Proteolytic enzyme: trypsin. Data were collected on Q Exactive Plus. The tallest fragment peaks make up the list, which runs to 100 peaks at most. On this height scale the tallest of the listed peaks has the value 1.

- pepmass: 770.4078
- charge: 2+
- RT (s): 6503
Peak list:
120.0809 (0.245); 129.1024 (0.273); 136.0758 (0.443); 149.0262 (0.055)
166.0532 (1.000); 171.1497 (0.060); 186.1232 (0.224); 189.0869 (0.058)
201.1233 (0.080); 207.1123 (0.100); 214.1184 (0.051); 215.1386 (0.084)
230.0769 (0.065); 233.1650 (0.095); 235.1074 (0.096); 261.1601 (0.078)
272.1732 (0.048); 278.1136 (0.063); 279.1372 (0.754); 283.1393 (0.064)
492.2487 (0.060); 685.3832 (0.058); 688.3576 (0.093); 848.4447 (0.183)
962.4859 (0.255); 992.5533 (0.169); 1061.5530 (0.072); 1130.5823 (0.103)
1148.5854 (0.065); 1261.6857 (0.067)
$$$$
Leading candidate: STGKPTLYNVSLIM[+15.9949]
Probability correct: 0.99
Mods: oxidation on M14
Molecular formula: C68H114N16O22S
Monoisotopic mass: 1538.8014 Da
Precursor error: -0.2 ppm
Matched intensity: 72%
Bonds covered: 8 of 13
Precursor neutral mass: 1538.801 Da
Cleavage: one end was not made by the enzyme
Ions assigned: y1 = 166.05, y2 = 279.14, b2 = 189.09, b7 = 685.38, b8 = 848.44, b9 = 962.49, b10 = 1061.55, b11 = 1148.59, b12 = 1261.69, y2-CH4SO = 215.14, b11-H2O = 1130.58, internal GK = 186.12, internal SL = 201.12, internal NV = 214.12, internal YN = 278.11, internal PTLYNV = 688.36, immonium Y = 136.08